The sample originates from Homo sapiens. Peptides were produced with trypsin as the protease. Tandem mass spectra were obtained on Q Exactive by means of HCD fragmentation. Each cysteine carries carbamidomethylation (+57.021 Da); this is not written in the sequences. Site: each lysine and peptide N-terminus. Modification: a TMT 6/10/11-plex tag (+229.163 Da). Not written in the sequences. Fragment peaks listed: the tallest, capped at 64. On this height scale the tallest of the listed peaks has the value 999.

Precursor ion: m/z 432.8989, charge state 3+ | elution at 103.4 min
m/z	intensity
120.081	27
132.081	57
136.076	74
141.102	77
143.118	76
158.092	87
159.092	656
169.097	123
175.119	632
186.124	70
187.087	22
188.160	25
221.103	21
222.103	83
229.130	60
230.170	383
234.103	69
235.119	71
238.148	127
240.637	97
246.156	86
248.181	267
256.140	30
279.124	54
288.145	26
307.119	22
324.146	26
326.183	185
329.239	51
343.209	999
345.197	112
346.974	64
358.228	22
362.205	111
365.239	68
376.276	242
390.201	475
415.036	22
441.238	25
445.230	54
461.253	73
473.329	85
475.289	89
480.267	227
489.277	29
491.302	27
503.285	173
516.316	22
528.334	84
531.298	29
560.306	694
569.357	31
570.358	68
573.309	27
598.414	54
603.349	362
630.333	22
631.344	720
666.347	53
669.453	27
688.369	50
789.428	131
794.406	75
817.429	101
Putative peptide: CIGAWHPAR (confidence 99%)
Formula: C55[13C]4H90N17[15N]O13S | Monoisotopic mass: 1295.6760 Da | Explained intensity: 74% | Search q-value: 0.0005 | Peptide ends: one end was not made by the enzyme
What each peak is: 175.119 y1, 246.156 y2, 343.209 y3, 480.267 y4, 240.637 y4^2+, 666.347 y5, 794.406 y7, 390.201 b1, 503.285 b2, 560.306 b3, 631.344 b4, 817.429 b5, 158.092 y1-NH3, 229.130 y2-NH3, 326.183 y3-NH3, 362.205 a1, 475.289 a2, 603.349 a4, 789.428 a5, 141.102 internal-PA-CO, 169.097 internal-PA, 235.119 internal-HP, 324.146 internal-WH, 159.092 W immonium, 230.170 cleaved tag